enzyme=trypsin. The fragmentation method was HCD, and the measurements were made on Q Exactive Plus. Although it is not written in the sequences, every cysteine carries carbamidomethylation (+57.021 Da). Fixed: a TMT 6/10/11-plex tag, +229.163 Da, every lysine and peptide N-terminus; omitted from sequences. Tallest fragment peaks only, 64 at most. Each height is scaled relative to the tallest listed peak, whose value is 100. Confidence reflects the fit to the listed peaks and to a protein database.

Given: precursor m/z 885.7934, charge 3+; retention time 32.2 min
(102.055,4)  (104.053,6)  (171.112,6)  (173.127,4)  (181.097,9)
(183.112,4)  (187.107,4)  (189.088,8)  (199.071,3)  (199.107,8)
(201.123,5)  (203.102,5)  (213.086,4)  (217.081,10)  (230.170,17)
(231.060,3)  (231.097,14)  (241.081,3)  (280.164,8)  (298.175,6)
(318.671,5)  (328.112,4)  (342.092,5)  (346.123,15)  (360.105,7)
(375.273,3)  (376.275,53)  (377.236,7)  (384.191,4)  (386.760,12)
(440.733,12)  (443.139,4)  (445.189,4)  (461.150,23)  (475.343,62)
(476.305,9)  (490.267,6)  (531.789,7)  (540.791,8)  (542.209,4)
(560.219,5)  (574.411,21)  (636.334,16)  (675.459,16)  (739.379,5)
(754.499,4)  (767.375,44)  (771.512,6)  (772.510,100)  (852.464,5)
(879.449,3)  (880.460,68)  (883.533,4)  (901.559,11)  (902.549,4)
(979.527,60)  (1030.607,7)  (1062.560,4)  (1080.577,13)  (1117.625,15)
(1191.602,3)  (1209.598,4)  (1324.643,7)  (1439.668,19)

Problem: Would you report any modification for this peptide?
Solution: Negative.

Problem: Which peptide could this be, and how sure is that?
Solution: FVCMLVTEDDVSEEPTVVK
Probability correct: 99%
Other possibilities: nothing close

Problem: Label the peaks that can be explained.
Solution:
m/z 772.51: y5
m/z 880.46: b5
m/z 475.34: y2
m/z 979.53: b6
m/z 376.28: y1
m/z 767.38: b4
m/z 461.15: int TEDD
m/z 574.41: y3
m/z 1439.67: b10
m/z 230.17: intact tag
m/z 675.46: y4
m/z 636.33: b3
m/z 346.12: int TED
m/z 1117.63: y8
m/z 231.10: int TE
m/z 1080.58: b7
m/z 386.76: y5++
m/z 901.56: y6
m/z 217.08: int SE
m/z 181.10: int PT-H2O
m/z 476.31: b2
m/z 280.16: int PTV-H2O
m/z 199.11: int PT
m/z 189.09: int SE-CO
m/z 1324.64: b9
m/z 377.24: b1
m/z 360.11: int EDD
m/z 104.05: Imm-M
m/z 171.11: int PT-CO
m/z 298.18: int PTV
m/z 852.46: a5
m/z 739.38: a4
m/z 342.09: int EDD-H2O
m/z 201.12: int VT
m/z 203.10: int TE-CO
m/z 187.11: int VS
m/z 1062.56: b7-H2O
m/z 754.50: y5-H2O
m/z 445.19: int VTED
m/z 183.11: int VT-H2O
m/z 102.06: Imm-E
m/z 173.13: int VT-CO
m/z 883.53: y6-H2O
m/z 328.11: int TED-H2O
m/z 213.09: int TE-H2O
m/z 879.45: y14-H2O++
m/z 1191.60: b8-H2O
m/z 231.06: int DD
m/z 199.07: int SE-H2O

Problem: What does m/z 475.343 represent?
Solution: m/z: 475.343 | Ion: y2 | Description: the last 2 residues (VK), charge 1+